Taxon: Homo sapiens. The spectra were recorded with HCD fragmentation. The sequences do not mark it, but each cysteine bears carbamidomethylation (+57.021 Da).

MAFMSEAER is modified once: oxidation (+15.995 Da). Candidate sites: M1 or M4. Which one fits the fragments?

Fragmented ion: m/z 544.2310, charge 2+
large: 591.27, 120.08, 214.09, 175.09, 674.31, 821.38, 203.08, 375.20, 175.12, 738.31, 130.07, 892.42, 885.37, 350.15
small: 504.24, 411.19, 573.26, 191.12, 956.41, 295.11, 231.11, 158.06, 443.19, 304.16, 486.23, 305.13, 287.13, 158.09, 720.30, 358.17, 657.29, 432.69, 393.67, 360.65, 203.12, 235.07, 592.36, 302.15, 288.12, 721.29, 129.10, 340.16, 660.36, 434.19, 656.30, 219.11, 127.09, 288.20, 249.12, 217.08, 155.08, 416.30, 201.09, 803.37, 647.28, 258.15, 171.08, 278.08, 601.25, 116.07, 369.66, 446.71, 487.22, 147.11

Localized to M4: MAFM(ox)SEAER. The fragment evidence, b2 at 203.08, y6 at 738.31 and y7 at 885.37, agrees with M4 but not with M1.

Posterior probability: 99%
Ion assignments: 120.08 -> F immonium, 158.09 -> y1-NH3, 175.09 -> a2, 175.12 -> y1, 191.12 -> internal-AF-CO, 201.09 -> internal-EA, 203.08 -> b2, 217.08 -> internal-SE, 219.11 -> internal-AF, 235.07 -> internal-M(ox)S, 287.13 -> y2-NH3, 288.12 -> internal-SEA, 295.11 -> internal-FM(ox), 304.16 -> y2, 350.15 -> b3, 358.17 -> y3-NH3, 360.65 -> y6-H2O²⁺, 369.66 -> y6²⁺, 375.20 -> y3, 411.19 -> y7-CH4SO²⁺, 434.19 -> y7-H2O²⁺, 443.19 -> y7²⁺, 486.23 -> y4-H2O, 487.22 -> y4-NH3, 504.24 -> y4, 573.26 -> y5-H2O, 591.27 -> y5, 674.31 -> y6-CH4SO, 720.30 -> y6-H2O, 738.31 -> y6, 821.38 -> y7-CH4SO, 885.37 -> y7, 892.42 -> y8-CH4SO, 956.41 -> y8